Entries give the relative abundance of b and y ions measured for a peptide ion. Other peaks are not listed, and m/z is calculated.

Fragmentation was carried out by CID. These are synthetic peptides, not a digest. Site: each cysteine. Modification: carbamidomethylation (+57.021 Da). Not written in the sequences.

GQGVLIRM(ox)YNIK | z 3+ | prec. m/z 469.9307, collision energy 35
147.11	1	y(1)+
186.09	65	b(2)+
243.11	8	b(3)+
260.20	1	y(2)+
269.16	1	y(4)++
342.18	12	b(4)+
362.73	3	b(7)++
374.24	1	y(3)+
420.72	15	y(6)++
455.26	7	b(5)+
477.27	38	y(7)++
517.78	1	b(9)++
533.81	187	y(8)++
537.30	2	y(4)+
568.35	3	b(6)+
574.80	4	b(10)++
583.34	67	y(9)++
611.85	999	y(10)++
631.34	4	b(11)++
684.34	2	y(5)+
724.45	1	b(7)+
840.44	1	y(6)+

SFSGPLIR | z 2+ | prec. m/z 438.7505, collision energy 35
175.12	14	y(1)+
235.11	337	b(2)+
249.67	9	y(4)++
278.18	2	y(5)++
288.20	15	y(2)+
322.14	100	b(3)+
379.16	25	b(4)+
395.23	19	y(7)++
401.29	5	y(3)+
476.21	1	b(5)+
498.34	85	y(4)+
555.36	131	y(5)+
589.30	7	b(6)+
642.39	999	y(6)+
702.38	15	b(7)+
789.46	1	y(7)+

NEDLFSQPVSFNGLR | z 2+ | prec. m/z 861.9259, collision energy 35
244.09	8	b(2)+
288.20	3	y(2)+
345.22	29	y(3)+
359.12	71	b(3)+
445.25	5	y(8)++
459.27	57	y(4)+
472.20	81	b(4)+
606.34	76	y(5)+
619.27	156	b(5)+
626.33	5	y(11)++
682.87	10	y(12)++
693.37	256	y(6)+
706.30	80	b(6)+
740.38	22	y(13)++
792.44	17	y(7)+
804.90	6	y(14)++
834.36	344	b(7)+
889.49	999	y(8)+
931.42	7	b(8)+
1017.55	152	y(9)+
1030.48	123	b(9)+
1104.58	304	y(10)+
1117.52	34	b(10)+
1251.65	164	y(11)+
1264.58	34	b(11)+
1364.73	23	y(12)+
1378.63	16	b(12)+
1435.65	3	b(13)+
1479.76	18	y(13)+
1548.73	16	b(14)+

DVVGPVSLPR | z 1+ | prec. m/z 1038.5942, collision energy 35
314.17	1	b(3)+
371.19	2	b(4)+
385.26	12	y(3)+
468.25	6	b(5)+
472.29	18	y(4)+
567.31	3	b(6)+
571.36	2	y(5)+
654.35	6	b(7)+
668.41	36	y(6)+
725.43	36	y(7)+
767.43	17	b(8)+
824.50	27	y(8)+
864.48	2	b(9)+
923.57	999	y(9)+

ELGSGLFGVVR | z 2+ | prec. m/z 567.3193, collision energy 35
175.12	66	y(1)+
243.13	59	b(2)+
274.19	390	y(2)+
300.16	8	b(3)+
345.72	3	y(6)++
373.26	83	y(3)+
374.23	12	y(7)++
387.19	27	b(4)+
417.75	26	y(8)++
430.28	834	y(4)+
444.21	17	b(5)+
446.26	137	y(9)++
502.80	11	y(10)++
557.29	82	b(6)+
577.35	999	y(5)+
690.43	141	y(6)+
704.36	57	b(7)+
747.45	374	y(7)+
761.38	11	b(8)+
834.48	65	y(8)+
860.45	52	b(9)+
891.50	349	y(9)+
959.52	31	b(10)+
1004.59	1	y(10)+

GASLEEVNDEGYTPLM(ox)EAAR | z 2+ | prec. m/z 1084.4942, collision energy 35
317.19	6	y(3)+
446.24	27	y(4)+
458.22	8	b(5)+
587.27	26	b(6)+
593.27	39	y(5)+
684.81	7	y(12)++
686.34	63	b(7)+
706.36	10	y(6)+
741.83	4	y(13)++
791.36	7	y(14)++
800.38	31	b(8)+
803.41	999	y(7)+
855.89	11	y(15)++
904.46	677	y(8)+
915.41	90	b(9)+
920.41	19	y(16)++
976.95	32	y(17)++
1020.46	40	y(18)++
1044.45	321	b(10)+
1055.98	1	y(19)++
1067.52	134	y(9)+
1101.47	24	b(11)+
1124.54	431	y(10)+
1253.58	191	y(11)+
1264.53	290	b(12)+
1365.58	399	b(13)+
1368.61	137	y(12)+
1462.63	4	b(14)+
1482.65	375	y(13)+
1575.72	31	b(15)+
1581.72	91	y(14)+
1710.76	61	y(15)+
1722.75	37	b(16)+
1839.81	19	y(16)+
1851.80	25	b(17)+
1922.83	37	b(18)+
1993.87	46	b(19)+